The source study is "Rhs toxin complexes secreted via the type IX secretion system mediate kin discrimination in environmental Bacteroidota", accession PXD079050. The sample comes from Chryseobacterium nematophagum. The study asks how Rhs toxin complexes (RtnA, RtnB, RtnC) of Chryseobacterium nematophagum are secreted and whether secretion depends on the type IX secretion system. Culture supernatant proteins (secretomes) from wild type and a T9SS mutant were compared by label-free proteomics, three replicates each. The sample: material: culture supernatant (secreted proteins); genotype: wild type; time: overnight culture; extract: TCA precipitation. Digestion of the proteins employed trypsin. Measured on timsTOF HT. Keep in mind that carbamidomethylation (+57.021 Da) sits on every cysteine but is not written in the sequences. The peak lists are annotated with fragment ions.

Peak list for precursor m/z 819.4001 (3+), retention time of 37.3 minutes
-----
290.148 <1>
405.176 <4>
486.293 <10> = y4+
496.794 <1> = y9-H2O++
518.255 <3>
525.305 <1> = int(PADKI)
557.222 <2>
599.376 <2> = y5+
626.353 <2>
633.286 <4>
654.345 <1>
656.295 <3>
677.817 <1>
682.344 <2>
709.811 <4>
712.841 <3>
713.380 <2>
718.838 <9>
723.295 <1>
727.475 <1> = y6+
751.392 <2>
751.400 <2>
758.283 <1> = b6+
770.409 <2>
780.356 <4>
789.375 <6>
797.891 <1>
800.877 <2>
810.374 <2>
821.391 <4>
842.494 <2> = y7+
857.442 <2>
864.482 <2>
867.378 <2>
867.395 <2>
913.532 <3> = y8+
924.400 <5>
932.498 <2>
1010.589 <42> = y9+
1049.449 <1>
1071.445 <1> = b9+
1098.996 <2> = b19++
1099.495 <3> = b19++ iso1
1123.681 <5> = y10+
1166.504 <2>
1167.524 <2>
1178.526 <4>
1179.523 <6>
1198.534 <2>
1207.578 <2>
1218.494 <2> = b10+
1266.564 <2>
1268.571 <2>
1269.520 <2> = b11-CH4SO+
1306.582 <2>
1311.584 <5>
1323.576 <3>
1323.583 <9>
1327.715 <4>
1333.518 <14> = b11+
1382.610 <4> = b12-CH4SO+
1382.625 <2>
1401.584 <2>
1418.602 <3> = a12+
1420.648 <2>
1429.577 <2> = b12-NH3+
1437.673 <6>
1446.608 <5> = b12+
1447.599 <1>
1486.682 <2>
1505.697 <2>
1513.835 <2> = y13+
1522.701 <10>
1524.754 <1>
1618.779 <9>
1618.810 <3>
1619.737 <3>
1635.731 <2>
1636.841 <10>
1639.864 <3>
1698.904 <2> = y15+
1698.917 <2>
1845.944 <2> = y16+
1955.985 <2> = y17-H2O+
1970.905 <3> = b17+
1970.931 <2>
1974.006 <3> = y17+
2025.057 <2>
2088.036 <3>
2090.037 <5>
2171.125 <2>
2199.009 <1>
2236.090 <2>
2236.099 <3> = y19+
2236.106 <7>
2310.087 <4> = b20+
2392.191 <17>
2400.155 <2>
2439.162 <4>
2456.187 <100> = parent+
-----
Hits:
- GYFDQM(ox)GQKM(ox)DIPADKIPELK: almost certain, 99%
Calculated monoisotopic mass: 2455.1763 Da
Error: +0.9 ppm
Explained intensity: 50%
Cleavages seen: 16 of 20
Measured neutral mass: 2455.178 Da